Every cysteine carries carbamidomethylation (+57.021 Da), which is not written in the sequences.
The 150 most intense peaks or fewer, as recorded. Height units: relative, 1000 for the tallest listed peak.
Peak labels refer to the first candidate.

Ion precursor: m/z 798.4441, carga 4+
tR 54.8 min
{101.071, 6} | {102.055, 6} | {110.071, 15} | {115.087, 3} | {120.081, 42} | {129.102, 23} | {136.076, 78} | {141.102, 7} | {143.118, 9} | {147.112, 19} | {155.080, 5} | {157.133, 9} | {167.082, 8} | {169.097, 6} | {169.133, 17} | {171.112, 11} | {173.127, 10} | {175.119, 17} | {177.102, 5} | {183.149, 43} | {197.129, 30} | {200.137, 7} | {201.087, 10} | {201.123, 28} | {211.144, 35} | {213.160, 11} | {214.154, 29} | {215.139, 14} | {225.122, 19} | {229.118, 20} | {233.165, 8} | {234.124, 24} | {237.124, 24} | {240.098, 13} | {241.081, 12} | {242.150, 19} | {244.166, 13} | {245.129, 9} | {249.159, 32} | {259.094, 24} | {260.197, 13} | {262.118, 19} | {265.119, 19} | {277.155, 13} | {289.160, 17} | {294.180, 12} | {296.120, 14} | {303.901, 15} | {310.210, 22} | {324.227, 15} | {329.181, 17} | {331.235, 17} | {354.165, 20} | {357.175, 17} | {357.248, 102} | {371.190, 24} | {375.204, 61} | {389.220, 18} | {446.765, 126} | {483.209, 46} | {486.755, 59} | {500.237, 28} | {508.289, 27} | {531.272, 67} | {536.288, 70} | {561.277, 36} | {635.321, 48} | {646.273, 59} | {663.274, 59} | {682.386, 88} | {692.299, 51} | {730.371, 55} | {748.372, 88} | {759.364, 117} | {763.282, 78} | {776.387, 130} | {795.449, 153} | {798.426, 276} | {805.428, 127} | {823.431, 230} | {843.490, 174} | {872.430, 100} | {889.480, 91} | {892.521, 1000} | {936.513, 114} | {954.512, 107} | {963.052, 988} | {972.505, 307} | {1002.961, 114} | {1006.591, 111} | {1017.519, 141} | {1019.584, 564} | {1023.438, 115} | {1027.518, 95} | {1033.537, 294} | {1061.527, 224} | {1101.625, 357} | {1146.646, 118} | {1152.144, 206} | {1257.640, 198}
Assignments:
mz,ion
147.112,y1
260.197,y2
357.248,y3
682.386,y6
892.521,y8
446.765,y8++
963.052,y18++
1019.584,y19++
843.490,y23+++
242.150,b2
371.190,b3
500.237,b4
776.387,b6
129.102,y1-H2O
225.122,b2-NH3
354.165,b3-NH3
483.209,b4-NH3
646.273,b5-NH3
759.364,b6-NH3
872.430,b7-NH3
972.505,b8-H2O
101.071,a1
214.154,a2
143.118,LG-CO internal
171.112,LG internal
173.127,TV-CO internal
183.149,PL-CO internal
197.129,LT-H2O internal
201.123,TV internal
211.144,PL internal
215.139,LT internal
237.124,TY-CO internal
241.081,EE-H2O internal
249.159,YL-CO internal
259.094,EE internal
265.119,TY internal
277.155,YL internal
324.227,LPI internal
102.055,immonium E
110.071,immonium H
136.076,immonium Y
Leading candidate: QLEEYLLTYLGTVRPQPSPLPITSHPLK
Estimated confidence: 0.90
Other contenders: -
PTMs: none; Chemical formula: C148H236N36O42; Precursor mass error: +1.1 ppm; Explained intensity: 51%; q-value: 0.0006; Measured neutral mass: 3189.747 Da

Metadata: Sample: Polytomella sp. SAG 198.80. Sample details: strain: SAG 198.80; material: cells; medium: HBP medium with butyrate (1 gC/L); time: exponential growth phase. Digested with trypsin. Instrument for these spectra: Q Exactive HF.